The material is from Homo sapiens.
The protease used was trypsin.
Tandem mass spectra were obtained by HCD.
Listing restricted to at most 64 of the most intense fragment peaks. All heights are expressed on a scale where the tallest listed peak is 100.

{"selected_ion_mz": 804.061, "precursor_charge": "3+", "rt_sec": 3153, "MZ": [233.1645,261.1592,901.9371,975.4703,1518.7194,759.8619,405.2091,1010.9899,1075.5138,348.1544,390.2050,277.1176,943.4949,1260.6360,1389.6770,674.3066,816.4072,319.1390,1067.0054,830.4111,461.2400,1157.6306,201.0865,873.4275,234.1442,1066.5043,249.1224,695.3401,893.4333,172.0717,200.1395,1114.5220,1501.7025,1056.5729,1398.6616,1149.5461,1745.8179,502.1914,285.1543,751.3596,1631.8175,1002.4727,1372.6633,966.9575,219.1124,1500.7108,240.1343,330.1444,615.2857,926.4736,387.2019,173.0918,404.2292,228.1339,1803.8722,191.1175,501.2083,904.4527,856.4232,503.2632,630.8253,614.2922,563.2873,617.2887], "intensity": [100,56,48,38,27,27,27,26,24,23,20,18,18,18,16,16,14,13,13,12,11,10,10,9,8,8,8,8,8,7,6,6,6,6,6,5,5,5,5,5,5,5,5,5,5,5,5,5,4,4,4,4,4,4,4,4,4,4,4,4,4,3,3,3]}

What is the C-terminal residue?
The residue is lysine (K).

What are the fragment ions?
{"y2": 234.1442, "y4": 405.2091, "y6": 617.2887, "y7": 674.3066, "y8": 830.4111, "y9": 943.4949, "y10": 1056.5729, "y11": 1157.6306, "y12": 1260.6360, "y12^2+": 630.8253, "y13": 1389.6770, "y13^2+": 695.3401, "y14": 1518.7194, "y14^2+": 759.8619, "y15": 1631.8175, "y15^2+": 816.4072, "y16^2+": 873.4275, "y17^2+": 901.9371, "y18^2+": 975.4703, "y19^2+": 1010.9899, "y20^2+": 1075.5138, "b2": 261.1592, "b3": 390.2050, "b4": 461.2400, "y4-18": 387.2019, "y9-17": 926.4736, "y13-17": 1372.6633, "y14-18": 1500.7108, "y14-17": 1501.7025, "y14-17^2+": 751.3596, "y17-17^2+": 893.4333, "y18-17^2+": 966.9575, "y19-17^2+": 1002.4727, "y20-18^2+": 1066.5043, "y20-17^2+": 1067.0054, "a2": 233.1645, "GN internal": 172.0717, "EA-28 internal": 173.0918, "AF-28 internal": 191.1175, "NI-28 internal": 200.1395, "EA internal": 201.0865, "AF internal": 219.1124, "NI internal": 228.1339, "FE-28 internal": 249.1224, "FE internal": 277.1176, "GNI internal": 285.1543, "FGN internal": 319.1390, "FEA-18 internal": 330.1444, "FEA internal": 348.1544}

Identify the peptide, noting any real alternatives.
LFEAFGNIEECTILRGPDGNSK
Probability: 99%

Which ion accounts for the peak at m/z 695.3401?
The peak at m/z 695.3401 is y13^2+: the last 13 residues (ECTILRGPDGNSK), charge 2+.

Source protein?
CUGBP Elav-like family member 4 (CELF4, Q9BZC1), residues 171 to 192.

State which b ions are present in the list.
b2, b3 and b4.